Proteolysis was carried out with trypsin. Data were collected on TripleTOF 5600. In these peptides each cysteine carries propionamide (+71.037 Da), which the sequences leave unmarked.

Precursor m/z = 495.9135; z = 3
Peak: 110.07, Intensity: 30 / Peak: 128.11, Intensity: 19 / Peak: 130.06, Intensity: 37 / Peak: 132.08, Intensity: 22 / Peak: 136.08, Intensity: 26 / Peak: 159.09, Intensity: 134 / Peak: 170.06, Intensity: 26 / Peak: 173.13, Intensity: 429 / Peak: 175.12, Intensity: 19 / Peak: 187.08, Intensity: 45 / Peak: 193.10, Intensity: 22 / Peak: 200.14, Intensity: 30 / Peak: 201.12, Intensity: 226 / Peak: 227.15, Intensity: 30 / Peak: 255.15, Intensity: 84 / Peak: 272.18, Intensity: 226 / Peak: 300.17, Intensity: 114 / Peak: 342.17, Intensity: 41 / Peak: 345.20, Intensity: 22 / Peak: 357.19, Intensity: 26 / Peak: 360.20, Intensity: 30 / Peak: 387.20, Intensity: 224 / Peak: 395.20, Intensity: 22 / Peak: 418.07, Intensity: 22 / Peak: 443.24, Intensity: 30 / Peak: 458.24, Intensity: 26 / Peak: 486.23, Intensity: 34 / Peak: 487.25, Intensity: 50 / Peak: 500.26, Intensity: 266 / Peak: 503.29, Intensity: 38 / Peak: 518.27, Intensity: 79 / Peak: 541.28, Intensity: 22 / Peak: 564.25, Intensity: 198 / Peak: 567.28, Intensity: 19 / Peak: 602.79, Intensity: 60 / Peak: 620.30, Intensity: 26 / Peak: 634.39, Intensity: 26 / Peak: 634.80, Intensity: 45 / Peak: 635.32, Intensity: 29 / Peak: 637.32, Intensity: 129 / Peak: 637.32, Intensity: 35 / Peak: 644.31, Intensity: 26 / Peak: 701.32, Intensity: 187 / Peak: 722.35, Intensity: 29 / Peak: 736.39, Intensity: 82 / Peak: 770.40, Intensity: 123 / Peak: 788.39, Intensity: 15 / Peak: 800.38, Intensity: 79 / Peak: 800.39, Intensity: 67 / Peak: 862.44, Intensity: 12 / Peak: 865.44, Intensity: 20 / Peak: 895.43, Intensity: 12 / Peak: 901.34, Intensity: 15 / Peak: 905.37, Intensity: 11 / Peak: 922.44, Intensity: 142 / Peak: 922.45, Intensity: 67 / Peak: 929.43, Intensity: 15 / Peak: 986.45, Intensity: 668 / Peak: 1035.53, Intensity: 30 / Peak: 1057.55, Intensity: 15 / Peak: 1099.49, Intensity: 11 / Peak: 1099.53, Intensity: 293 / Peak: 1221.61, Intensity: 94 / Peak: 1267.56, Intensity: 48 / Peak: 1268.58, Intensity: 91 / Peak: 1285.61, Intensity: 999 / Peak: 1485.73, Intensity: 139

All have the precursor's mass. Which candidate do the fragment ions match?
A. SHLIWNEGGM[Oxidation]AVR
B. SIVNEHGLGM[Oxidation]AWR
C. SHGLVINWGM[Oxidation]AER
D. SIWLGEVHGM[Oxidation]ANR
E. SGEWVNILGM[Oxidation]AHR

Select D (SIWLGEVHGM[Oxidation]ANR). Ion types: b and y; matched: 1 for A, 3 for B, 2 for C, 11 for D and 1 for E.

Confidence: 99%
Annotation:
- 110.07: imm H
- 159.09: imm W
- 173.13: a2
- 175.12: y1
- 201.12: b2
- 272.18: int(IW-CO)
- 300.17: int(IW)
- 357.19: int(WLG)
- 360.20: y3
- 387.20: b3
- 486.23: int(WLGE)
- 500.26: y5-CH4SO
- 564.25: y5
- 634.80: y11-NH3++
- 637.32: y6-CH4SO
- 701.32: y6
- 736.39: y7-CH4SO
- 800.38: y7
- 922.45: y9-CH4SO
- 929.43: y8
- 986.45: y9
- 1035.53: y10-CH4SO
- 1099.53: y10
- 1221.61: y11-CH4SO
- 1268.58: y11-NH3
- 1285.61: y11
- 1485.73: prec